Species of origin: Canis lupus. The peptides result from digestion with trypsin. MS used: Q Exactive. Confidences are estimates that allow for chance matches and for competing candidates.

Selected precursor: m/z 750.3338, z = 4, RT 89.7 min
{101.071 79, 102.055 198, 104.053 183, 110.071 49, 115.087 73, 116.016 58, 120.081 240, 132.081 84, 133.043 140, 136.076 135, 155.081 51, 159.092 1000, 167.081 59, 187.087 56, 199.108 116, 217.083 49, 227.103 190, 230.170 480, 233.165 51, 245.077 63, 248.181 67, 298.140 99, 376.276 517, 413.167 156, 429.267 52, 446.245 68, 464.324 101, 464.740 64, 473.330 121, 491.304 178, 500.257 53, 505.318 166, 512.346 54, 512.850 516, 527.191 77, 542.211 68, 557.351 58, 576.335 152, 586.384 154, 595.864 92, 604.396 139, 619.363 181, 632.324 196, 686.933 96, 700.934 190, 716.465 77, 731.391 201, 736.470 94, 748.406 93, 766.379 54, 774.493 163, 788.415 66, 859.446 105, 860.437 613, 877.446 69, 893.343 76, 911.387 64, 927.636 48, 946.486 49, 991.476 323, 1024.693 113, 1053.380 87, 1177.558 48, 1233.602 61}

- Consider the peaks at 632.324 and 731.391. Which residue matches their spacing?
  The spacing of 99.067 matches valine (V), whose residue mass is 99.068.

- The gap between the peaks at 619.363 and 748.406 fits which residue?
  For a gap of 129.043, the match is glutamate (E), with residue mass 129.043.

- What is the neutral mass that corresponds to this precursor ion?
  Neutral mass: 2997.306 Da; formula: (m/z − 1.00728) × 4.

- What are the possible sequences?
  * (+229.16)-DTWVEMWPEADEC(+57.02)QDEENEK(+229.16) [99%]

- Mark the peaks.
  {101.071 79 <imm Q>, 102.055 198 <imm E>, 104.053 183 <imm M>, 110.071 49 <n/a>, 115.087 73 <n/a>, 116.016 58 <n/a>, 120.081 240 <n/a>, 132.081 84 <n/a>, 133.043 140 <imm C(cam)>, 136.076 135 <n/a>, 155.081 51 <n/a>, 159.092 1000 <imm W>, 167.081 59 <n/a>, 187.087 56 <n/a>, 199.108 116 <internal PE-CO>, 217.083 49 <internal DE-CO>, 227.103 190 <internal PE>, 230.170 480 <tag ion>, 233.165 51 <n/a>, 245.077 63 <internal DE>, 248.181 67 <n/a>, 298.140 99 <internal PEA>, 376.276 517 <y1>, 413.167 156 <internal PEAD>, 429.267 52 <n/a>, 446.245 68 <b2>, 464.324 101 <n/a>, 464.740 64 <n/a>, 473.330 121 <n/a>, 491.304 178 <n/a>, 500.257 53 <n/a>, 505.318 166 <y2>, 512.346 54 <n/a>, 512.850 516 <n/a>, 527.191 77 <n/a>, 542.211 68 <internal PEADE>, 557.351 58 <n/a>, 576.335 152 <n/a>, 586.384 154 <n/a>, 595.864 92 <n/a>, 604.396 139 <n/a>, 619.363 181 <y3>, 632.324 196 <b3>, 686.933 96 <n/a>, 700.934 190 <n/a>, 716.465 77 <n/a>, 731.391 201 <b4>, 736.470 94 <n/a>, 748.406 93 <y4>, 766.379 54 <n/a>, 774.493 163 <n/a>, 788.415 66 <n/a>, 859.446 105 <n/a>, 860.437 613 <b5>, 877.446 69 <y5>, 893.343 76 <n/a>, 911.387 64 <y13(2+)>, 927.636 48 <n/a>, 946.486 49 <n/a>, 991.476 323 <b6>, 1024.693 113 <n/a>, 1053.380 87 <n/a>, 1177.558 48 <b7>, 1233.602 61 <n/a>}
Probable second peptide in the scan: (+229.16)-AQFPDASATDLQGLIDK(+229.16), 3+, precursor 750.08. Ions: b2 429.267, y2 491.304, b3 576.335, y5 774.493, b5 788.415, b6 859.446, b7 946.486, b10 1233.602